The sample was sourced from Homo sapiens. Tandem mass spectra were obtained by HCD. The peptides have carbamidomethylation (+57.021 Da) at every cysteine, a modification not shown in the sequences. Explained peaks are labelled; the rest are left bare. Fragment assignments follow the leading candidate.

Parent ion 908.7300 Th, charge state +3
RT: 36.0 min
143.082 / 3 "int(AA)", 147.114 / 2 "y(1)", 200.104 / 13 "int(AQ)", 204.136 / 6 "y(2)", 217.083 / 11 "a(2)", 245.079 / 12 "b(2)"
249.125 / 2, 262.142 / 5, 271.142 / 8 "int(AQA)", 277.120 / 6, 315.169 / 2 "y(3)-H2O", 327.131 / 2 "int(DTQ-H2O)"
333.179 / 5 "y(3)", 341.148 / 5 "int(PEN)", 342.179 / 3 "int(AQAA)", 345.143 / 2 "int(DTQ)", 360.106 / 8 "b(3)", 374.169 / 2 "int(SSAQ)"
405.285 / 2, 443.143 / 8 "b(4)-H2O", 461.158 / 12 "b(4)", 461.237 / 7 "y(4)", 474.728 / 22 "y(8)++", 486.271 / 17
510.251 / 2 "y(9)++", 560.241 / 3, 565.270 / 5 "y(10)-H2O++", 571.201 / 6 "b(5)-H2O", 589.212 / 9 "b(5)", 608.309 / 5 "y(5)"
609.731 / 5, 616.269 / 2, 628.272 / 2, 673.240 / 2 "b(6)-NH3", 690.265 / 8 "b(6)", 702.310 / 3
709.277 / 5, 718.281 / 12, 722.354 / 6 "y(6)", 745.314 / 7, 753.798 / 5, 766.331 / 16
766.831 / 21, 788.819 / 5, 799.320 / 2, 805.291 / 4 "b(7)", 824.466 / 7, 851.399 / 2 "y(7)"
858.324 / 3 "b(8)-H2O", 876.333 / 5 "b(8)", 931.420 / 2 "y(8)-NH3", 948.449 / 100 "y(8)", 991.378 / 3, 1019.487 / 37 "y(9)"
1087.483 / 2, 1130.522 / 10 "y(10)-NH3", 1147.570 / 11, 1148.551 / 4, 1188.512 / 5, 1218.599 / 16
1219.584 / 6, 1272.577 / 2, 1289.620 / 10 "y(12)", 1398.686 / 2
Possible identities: {"DEDTQTDADSSAQAAAQAPENFQEGK": 0.99}
Modifications: none
Elemental formula: C109H166N32O50
Cleavages seen: 17 of 25
Organism: Homo sapiens
Observed mass: 2723.168 Da